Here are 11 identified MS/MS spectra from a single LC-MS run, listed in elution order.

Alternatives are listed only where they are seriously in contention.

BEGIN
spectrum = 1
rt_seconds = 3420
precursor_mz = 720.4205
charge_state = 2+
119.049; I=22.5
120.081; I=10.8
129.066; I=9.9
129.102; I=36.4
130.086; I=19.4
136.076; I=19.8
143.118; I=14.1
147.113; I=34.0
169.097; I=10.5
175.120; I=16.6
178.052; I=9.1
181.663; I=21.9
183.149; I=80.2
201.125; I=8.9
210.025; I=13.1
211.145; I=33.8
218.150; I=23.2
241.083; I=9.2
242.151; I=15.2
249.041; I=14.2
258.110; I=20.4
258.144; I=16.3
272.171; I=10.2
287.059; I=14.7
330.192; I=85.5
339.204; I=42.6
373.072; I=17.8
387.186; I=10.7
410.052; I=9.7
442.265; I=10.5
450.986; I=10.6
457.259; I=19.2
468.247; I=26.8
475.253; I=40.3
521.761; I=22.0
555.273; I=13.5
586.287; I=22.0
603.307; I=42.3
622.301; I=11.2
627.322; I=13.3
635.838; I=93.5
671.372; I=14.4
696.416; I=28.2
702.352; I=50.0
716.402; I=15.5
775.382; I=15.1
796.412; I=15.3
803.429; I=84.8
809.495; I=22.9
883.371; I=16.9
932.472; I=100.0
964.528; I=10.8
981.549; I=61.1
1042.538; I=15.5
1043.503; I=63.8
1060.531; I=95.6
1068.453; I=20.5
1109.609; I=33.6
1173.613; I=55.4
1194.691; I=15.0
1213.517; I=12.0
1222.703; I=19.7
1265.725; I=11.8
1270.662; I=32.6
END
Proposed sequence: RLVQQAIGDQLAK (prob. 99%)
Precursor mass error: +0.6 ppm; Protein: Chaperone protein ClpB (clpB, P9WPD1); Residues: 809-821
Assignments: 147.113 y1, 218.150 y2, 696.416 b6, 809.495 b7, 981.549 b9, 1109.609 b10, 1222.703 b11, 129.102 y1-H2O, 130.086 y1-NH3, 201.125 y2-NH3, 442.265 y4-NH3, 1265.725 y12-H2O, 964.528 b9-NH3, 1194.691 a11

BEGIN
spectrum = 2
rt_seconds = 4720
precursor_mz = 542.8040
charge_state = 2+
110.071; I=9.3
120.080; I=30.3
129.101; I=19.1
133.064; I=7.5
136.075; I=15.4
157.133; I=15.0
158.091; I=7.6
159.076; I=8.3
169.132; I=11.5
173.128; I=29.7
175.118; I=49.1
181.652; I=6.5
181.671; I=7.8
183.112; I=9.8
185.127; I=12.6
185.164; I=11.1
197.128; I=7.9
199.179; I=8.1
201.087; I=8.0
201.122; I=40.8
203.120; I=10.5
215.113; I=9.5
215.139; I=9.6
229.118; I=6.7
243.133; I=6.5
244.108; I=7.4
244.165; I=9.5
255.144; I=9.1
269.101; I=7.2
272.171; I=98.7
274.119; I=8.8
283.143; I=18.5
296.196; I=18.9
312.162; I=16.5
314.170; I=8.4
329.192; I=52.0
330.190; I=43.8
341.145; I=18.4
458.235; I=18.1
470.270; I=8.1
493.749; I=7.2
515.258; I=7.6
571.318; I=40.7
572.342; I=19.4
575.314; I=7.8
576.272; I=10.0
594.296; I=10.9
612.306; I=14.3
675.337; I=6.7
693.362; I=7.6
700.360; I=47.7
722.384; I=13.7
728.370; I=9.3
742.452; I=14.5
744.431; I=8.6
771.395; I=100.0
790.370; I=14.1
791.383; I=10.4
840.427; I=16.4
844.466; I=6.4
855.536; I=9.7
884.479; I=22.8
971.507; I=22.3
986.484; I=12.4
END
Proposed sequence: LSIAELEPGR (prob. 99%)
Precursor mass error: +0.9 ppm; Protein: Ligand-binding SRPBCC domain-containing protein (Rv1443c, O06816); Residues: 81-90
Assignments: 175.118 y1, 329.192 y3, 458.235 y4, 571.318 y5, 700.360 y6, 771.395 y7, 884.479 y8, 971.507 y9, 201.122 b2, 158.091 y1-NH3, 215.113 y2-NH3, 312.162 y3-NH3, 183.112 b2-H2O, 296.196 b3-H2O, 173.128 a2, 157.133 int IA-CO, 185.127 int IA, 201.087 int AE, 215.139 int EL-CO, 243.133 int EL, 314.170 int IAE

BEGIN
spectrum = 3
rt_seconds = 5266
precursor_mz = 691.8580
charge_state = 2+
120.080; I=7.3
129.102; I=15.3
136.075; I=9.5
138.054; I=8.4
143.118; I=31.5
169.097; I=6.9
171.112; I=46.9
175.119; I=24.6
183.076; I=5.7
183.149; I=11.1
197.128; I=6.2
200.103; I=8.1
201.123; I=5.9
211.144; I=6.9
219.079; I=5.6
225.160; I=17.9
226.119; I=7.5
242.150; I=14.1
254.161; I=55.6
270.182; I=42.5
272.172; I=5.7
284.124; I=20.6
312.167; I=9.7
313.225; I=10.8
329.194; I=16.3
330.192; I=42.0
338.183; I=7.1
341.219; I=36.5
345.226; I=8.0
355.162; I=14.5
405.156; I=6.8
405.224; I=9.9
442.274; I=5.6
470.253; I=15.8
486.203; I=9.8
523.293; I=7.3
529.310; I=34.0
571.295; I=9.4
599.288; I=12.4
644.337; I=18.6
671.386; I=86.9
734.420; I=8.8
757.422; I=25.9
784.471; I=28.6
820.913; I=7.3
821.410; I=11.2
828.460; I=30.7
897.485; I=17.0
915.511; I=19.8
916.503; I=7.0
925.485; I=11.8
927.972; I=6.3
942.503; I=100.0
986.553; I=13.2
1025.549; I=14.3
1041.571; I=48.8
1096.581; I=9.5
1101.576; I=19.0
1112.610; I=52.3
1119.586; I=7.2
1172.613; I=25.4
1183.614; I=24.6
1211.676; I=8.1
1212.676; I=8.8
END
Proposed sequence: AQSAQYAFILDR (prob. 90%)
Precursor mass error: +1.8 ppm; Protein: ESX-1 secretion-associated protein EspD (espD, P9WJD5); Residues: 116-127
Assignments: 175.119 y1, 734.420 y6, 897.485 y7, 1025.549 y8, 1096.581 y9, 1183.614 y10, 200.103 b2, 183.076 b2-NH3, 120.080 imm(F), 136.075 imm(Y)
Apparently also in the isolation window: VAVAVNALDSIGPR/2 at m/z 691.39, with 171.112 b2, 270.182 b3, 272.172 y2, 329.194 y3, 341.219 b4, 529.310 y5, 644.337 y6, 757.422 y7, 828.460 y8, 942.503 y9, 1041.571 y10, 1112.610 y11, 1211.676 y12

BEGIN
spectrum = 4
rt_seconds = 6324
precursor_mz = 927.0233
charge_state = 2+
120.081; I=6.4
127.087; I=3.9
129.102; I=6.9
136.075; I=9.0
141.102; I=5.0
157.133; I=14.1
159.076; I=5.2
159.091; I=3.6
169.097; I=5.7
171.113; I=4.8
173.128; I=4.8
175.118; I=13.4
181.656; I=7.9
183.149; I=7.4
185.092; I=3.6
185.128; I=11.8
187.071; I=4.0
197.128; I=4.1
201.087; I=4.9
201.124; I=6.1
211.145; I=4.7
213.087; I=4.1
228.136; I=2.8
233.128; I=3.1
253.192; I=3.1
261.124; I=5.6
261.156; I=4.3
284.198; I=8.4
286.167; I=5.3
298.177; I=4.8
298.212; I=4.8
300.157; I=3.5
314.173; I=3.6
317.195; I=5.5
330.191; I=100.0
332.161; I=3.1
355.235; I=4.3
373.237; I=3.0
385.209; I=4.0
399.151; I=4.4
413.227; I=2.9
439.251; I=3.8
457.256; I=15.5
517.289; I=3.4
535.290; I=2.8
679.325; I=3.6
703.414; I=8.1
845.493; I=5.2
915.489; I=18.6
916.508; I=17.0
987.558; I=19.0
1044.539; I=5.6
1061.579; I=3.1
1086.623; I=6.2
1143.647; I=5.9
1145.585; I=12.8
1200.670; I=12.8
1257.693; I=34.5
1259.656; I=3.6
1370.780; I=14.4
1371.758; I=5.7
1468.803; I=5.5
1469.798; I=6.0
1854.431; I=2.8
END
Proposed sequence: ALLSPLLTEPDTVVSAAR (prob. 99%)
Precursor mass error: +0.8 ppm; Protein: Possible transcriptional regulatory protein (Rv0744c, O53807); Residues: 67-84
Assignments: 175.118 y1, 317.195 y3, 703.414 y7, 915.489 y9, 1044.539 y10, 1145.585 y11, 1371.758 y13, 1468.803 y14, 185.128 b2, 298.212 b3, 157.133 a2, 1469.798 y14+i
Apparently also in the isolation window: ALVAELGGGVAANITSIAAR/2 at m/z 927.53, with 284.198 b3, 355.235 b4, 987.558 y10, 1086.623 y11, 1143.647 y12, 1200.670 y13, 1257.693 y14, 1370.780 y15

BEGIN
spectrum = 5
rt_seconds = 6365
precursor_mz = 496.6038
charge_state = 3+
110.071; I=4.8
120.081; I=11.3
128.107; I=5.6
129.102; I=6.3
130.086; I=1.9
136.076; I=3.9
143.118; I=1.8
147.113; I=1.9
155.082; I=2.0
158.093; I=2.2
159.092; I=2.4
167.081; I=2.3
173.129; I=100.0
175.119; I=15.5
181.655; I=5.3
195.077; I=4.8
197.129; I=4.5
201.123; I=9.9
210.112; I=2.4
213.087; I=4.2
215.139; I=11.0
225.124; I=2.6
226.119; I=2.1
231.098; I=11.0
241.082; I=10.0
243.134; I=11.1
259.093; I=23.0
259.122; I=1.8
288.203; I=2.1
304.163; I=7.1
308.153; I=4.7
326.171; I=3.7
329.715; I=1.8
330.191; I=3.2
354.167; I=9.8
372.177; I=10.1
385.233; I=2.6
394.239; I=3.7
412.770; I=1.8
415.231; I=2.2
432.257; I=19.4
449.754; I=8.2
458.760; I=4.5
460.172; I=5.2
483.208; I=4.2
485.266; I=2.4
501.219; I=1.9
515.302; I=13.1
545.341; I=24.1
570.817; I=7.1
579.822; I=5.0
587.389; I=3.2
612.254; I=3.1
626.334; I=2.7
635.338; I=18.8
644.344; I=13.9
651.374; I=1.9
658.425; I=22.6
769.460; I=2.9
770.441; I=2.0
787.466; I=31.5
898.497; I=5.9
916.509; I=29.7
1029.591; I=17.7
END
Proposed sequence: SIEELEELLKER (prob. 99%)
Precursor mass error: +1.1 ppm; Protein: RNA polymerase-binding protein RbpA (rbpA, P9WHJ5); Residues: 90-101
Assignments: 175.119 y1, 304.163 y2, 432.257 y3, 545.341 y4, 658.425 y5, 329.715 y5^2, 787.466 y6, 394.239 y6^2, 916.509 y7, 458.760 y7^2, 1029.591 y8, 515.302 y8^2, 579.822 y9^2, 644.344 y10^2, 201.123 b2, 158.093 y1-NH3, 415.231 y3-NH3, 769.460 y6-H2O, 770.441 y6-NH3, 385.233 y6-H2O^2, 898.497 y7-H2O, 449.754 y7-H2O^2, 570.817 y9-H2O^2, 635.338 y10-H2O^2, 173.129 a2, 215.139 int IE-CO, 225.124 int IE-H2O, 231.098 int EE-CO, 241.082 int EE-H2O, 243.134 int IE, 259.093 int EE, 354.167 int IEE-H2O, 372.177 int IEE, 501.219 int EELE

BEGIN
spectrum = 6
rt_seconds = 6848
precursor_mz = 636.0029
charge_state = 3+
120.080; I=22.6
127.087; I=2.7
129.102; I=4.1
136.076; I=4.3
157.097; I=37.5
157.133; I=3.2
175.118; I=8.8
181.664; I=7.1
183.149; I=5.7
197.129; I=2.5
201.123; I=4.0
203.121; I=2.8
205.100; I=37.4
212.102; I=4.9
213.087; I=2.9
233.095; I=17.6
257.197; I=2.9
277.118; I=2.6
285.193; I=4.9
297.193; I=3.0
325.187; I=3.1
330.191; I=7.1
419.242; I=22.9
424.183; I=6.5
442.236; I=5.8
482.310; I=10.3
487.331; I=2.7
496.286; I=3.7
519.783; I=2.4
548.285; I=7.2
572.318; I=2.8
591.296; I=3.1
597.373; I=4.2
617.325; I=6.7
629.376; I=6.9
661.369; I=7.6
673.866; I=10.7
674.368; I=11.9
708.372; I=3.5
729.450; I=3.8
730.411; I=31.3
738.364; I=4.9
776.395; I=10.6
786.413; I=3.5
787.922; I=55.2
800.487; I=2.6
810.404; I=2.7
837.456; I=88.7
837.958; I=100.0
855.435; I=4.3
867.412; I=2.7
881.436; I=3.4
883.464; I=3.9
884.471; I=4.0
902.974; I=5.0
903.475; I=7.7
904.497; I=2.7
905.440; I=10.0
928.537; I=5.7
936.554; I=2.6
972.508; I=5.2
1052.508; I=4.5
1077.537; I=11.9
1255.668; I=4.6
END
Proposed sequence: TMVDLIRPIEFGDMLR (prob. 99%)
Precursor mass error: +0.9 ppm; Protein: Conserved protein (Rv0466, O53751); Residues: 69-84
Assignments: 175.118 y1, 419.242 y3, 591.296 y5, 738.364 y6, 867.412 y7, 1077.537 y9, 617.325 y10^2, 673.866 y11^2, 730.411 y12^2, 787.922 y13^2, 837.456 y14^2, 902.974 y15^2, 233.095 b2, 205.100 a2, 277.118 int EF, 496.286 int RPIE, 120.080 imm(F), 674.368 y11^2+i, 837.958 y14^2+i, 903.475 y15^2+i

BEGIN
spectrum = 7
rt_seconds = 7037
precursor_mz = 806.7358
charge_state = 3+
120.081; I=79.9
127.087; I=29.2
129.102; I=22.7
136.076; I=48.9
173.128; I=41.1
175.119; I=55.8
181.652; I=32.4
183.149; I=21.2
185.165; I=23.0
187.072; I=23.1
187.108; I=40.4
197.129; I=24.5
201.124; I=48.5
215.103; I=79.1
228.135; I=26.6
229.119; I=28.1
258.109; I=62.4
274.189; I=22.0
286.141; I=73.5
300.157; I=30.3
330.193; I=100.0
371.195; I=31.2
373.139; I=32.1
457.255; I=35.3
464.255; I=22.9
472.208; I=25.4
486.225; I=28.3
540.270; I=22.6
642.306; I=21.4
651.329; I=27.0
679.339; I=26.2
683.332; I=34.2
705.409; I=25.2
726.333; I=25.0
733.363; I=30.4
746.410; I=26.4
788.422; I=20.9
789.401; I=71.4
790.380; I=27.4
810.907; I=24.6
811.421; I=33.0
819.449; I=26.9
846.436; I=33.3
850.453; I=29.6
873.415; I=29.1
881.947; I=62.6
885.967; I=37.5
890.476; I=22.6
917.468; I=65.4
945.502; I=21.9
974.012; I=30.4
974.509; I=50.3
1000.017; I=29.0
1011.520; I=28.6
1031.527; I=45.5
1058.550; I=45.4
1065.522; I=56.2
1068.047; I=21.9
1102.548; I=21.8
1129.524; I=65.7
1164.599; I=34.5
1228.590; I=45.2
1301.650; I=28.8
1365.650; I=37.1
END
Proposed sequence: VDAADLAAAGVVHVANAFGEM[+15.9949]FAR (prob. 99%)
Precursor mass error: +2.4 ppm; Protein: Possible lipid carrier protein or keto acyl-CoA thiolase (Rv0914c, I6XWJ8); Residues: 43-66
Assignments: 175.119 y1, 540.270 y4, 726.333 y6, 1129.524 y10, 1228.590 y11, 1365.650 y12, 683.332 y12^2, 810.907 y15^2, 846.436 y16^2, 881.947 y17^2, 917.468 y18^2, 974.012 y19^2, 1031.527 y20^2, 1102.548 y22^2, 215.103 b2, 286.141 b3, 472.208 b5, 1065.522 y10-CH4SO, 1164.599 y11-CH4SO, 1301.650 y12-CH4SO, 651.329 y12-CH4SO^2, 873.415 y17-NH3^2, 187.108 a2, 228.135 int AGV, 258.109 int DAA, 300.157 int ADL, 371.195 int AADL, 373.139 int DAAD, 120.081 imm(F), 974.509 y19^2+i

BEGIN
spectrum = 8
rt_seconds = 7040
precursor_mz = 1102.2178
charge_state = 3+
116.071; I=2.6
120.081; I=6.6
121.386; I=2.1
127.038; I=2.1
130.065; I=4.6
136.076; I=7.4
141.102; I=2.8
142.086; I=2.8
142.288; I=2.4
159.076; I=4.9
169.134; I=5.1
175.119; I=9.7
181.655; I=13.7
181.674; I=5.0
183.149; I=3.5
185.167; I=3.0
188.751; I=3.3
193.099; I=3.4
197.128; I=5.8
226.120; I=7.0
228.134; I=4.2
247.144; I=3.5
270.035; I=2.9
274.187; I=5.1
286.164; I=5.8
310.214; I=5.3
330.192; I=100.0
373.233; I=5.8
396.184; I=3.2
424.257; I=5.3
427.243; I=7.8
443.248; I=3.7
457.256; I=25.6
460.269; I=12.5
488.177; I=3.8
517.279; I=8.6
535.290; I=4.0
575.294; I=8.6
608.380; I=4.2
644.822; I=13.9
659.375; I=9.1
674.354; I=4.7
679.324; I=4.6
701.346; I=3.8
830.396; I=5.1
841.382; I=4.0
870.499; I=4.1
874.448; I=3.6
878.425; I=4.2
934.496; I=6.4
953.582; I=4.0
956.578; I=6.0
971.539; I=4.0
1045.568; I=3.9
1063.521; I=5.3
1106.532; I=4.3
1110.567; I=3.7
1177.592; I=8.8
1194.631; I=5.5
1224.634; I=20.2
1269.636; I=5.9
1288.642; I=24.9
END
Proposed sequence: VFPVLNLAVGGSGGGDPATGSYPQEM[+15.9949]LVDWVR (prob. 90%)
Precursor mass error: +2.5 ppm; Protein: Possible beta-1,3-glucanase (Rv0315, O07242); Residues: 261-292
Assignments: 175.119 y1, 274.187 y2, 460.269 y3, 575.294 y4, 674.354 y5, 1063.521 y8, 1288.642 y10, 644.822 y10^2, 247.144 b2, 953.582 b9, 1224.634 y10-CH4SO, 228.134 int AVG, 310.214 int PVL, 424.257 int PVLN, 608.380 int PVLNLA, 120.081 imm(F), 136.076 imm(Y)

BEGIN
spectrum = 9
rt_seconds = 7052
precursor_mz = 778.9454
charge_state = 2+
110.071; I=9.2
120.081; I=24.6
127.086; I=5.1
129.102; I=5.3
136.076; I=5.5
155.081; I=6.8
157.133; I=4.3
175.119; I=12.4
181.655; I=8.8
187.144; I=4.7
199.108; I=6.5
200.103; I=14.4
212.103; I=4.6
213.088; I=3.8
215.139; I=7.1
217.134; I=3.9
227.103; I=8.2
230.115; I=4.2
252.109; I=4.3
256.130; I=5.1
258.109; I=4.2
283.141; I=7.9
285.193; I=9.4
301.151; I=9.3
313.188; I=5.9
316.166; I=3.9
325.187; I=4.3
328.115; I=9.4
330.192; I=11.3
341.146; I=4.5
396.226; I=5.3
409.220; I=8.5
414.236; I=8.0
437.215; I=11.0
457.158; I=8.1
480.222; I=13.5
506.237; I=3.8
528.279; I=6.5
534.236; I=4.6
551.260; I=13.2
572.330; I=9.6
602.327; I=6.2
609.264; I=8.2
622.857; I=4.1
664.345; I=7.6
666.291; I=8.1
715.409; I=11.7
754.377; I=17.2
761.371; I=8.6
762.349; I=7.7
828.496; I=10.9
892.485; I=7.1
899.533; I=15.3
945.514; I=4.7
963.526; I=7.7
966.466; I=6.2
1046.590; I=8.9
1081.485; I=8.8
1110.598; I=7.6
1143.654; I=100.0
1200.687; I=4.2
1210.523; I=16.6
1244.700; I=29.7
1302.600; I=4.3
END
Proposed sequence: AGAITPFALLQLADR (prob. 99%)
Precursor mass error: +2.6 ppm; Protein: Large ribosomal subunit assembly factor BipA (typA, O06563); Residues: 513-527
Assignments: 175.119 y1, 602.327 y5, 715.409 y6, 828.496 y7, 899.533 y8, 1143.654 y10, 572.330 y10^2, 1244.700 y11, 622.857 y11^2, 200.103 b3, 313.188 b4, 414.236 b5, 396.226 b5-H2O, 285.193 a4, 187.144 int IT-CO, 199.108 int TP, 215.139 int IT, 316.166 int PFA, 120.081 imm(F)

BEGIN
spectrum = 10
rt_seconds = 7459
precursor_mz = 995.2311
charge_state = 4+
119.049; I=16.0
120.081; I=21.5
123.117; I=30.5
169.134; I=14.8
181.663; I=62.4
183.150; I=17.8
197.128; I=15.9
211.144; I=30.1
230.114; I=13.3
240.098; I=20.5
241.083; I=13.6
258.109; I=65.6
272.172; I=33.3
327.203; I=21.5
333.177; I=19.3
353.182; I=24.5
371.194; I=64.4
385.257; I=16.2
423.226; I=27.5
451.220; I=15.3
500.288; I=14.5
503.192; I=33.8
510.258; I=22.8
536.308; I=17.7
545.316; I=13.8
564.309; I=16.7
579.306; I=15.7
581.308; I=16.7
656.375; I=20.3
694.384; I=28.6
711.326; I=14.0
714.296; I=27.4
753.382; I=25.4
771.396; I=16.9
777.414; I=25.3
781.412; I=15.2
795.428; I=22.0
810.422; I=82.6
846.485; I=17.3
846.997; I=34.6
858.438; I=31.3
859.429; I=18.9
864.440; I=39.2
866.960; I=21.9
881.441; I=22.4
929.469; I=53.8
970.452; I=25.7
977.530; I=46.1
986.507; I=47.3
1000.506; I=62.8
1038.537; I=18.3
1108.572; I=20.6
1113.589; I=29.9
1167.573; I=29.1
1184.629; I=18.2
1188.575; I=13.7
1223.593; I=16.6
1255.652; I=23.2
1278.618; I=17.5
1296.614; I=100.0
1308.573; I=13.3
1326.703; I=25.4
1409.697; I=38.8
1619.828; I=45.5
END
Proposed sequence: MDQQPNPPDVDAFLDSTLVGDDPALAAALAASDAAELPR (prob. 90%)
Precursor mass error: -1.2 ppm; Protein: Catechol O-methyltransferase (Rv0187, O07431); Residues: 3-41
Assignments: 272.172 y2, 385.257 y3, 656.375 y6, 771.396 y7, 858.438 y8, 929.469 y9, 1000.506 y10, 1113.589 y11, 1184.629 y12, 1255.652 y13, 1326.703 y14, 503.192 b4, 714.296 b6, 1308.573 b12, 753.382 y7-H2O, 795.428 y17-H2O^2, 230.114 int AAS, 258.109 int DAA, 327.203 int ALAA, 120.081 imm(F)

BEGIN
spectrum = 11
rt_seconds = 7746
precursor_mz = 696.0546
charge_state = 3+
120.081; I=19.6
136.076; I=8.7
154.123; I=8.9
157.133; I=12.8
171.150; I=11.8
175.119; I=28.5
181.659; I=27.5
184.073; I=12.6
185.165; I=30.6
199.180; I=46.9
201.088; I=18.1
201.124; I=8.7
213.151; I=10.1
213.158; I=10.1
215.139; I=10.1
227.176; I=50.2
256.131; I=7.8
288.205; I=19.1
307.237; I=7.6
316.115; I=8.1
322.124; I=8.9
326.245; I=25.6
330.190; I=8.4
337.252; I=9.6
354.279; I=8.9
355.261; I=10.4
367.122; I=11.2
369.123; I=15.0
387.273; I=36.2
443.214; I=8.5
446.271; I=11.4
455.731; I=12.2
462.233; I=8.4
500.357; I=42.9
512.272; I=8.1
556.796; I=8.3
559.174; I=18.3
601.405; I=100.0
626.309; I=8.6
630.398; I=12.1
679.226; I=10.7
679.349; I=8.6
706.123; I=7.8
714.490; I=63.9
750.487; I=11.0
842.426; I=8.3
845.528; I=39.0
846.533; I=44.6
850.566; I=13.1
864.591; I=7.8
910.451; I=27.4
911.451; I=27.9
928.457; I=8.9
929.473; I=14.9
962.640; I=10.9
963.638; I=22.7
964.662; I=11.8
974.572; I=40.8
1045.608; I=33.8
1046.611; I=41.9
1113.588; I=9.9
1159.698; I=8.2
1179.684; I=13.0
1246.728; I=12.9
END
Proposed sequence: ILVVDDDASLAEMLTIVLR (prob. 99%)
Precursor mass error: +1.4 ppm; Protein: DNA-binding response regulator MtrA (mtrA, P9WGM7); Residues: 8-26
Assignments: 175.119 y1, 288.205 y2, 387.273 y3, 500.357 y4, 601.405 y5, 714.490 y6, 845.528 y7, 974.572 y8, 1045.608 y9, 227.176 b2, 326.245 b3, 928.457 b9, 910.451 b9-H2O, 199.180 a2, 185.165 int LV-CO, 201.088 int AE, 201.124 int SL, 213.158 int LV, 215.139 int LT, 911.451 b9-H2O+i, 1046.611 y9+i

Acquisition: Source organism: Mycobacterium tuberculosis H37Rv. Proteins were cut into peptides with trypsin. The instrument used was Orbitrap Eclipse.